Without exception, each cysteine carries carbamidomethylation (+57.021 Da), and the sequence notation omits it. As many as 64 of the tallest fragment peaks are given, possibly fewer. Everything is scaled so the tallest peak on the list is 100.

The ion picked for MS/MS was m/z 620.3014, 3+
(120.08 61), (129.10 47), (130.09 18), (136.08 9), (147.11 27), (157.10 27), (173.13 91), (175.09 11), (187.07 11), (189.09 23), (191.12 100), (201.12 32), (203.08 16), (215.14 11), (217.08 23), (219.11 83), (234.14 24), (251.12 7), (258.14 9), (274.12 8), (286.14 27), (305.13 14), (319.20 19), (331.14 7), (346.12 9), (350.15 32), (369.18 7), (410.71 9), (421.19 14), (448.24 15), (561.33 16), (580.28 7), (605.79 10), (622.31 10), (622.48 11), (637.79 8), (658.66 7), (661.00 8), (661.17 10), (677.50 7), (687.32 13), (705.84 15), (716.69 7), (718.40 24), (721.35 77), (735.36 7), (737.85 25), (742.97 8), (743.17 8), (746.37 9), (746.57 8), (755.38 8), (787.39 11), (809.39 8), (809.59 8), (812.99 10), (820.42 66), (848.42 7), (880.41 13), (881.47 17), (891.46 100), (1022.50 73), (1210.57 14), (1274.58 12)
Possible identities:
* VGEVTVDMM(ox)YGGMRGIK	fair
* VGEVTVDM(ox)MYGGMRGIK	speculative
These differ only in where the modification sits.
From protein: Citrate synthase (LOC113496076, A0A7E5VS57)
Ion assignments (top candidate): a2 = 129.10; b2 = 157.10; y1 = 147.11; b3 = 286.14; y13^2 = 737.85; y7 = 718.40; y1-NH3 = 130.09; y8 = 881.47; y13-CH4SO^2 = 705.84; y11-CH4SO = 1210.57; y16^2 = 880.41; y12^2 = 687.32; y11 = 1274.58; y14^2 = 787.39; y11-CH4SO^2 = 605.79; imm(Y) = 136.08; a3 = 258.14; y11^2 = 637.79; y14-CH4SO^2 = 755.38; y16-CH4SO^2 = 848.42; y10^2 = 580.28

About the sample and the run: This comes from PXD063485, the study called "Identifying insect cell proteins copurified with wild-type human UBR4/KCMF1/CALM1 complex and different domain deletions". Species sampled: Trichoplusia ni. Experimental condition: strain: High Five cells; material: purified recombinant human UBR4/KCMF1/CALM1 complex with copurified insect proteins; extract: HisTrap affinity and size-exclusion purification. Digestion enzyme: trypsin. The measurements used Orbitrap Exploris 480 as the mass spectrometer and HCD for fragmentation.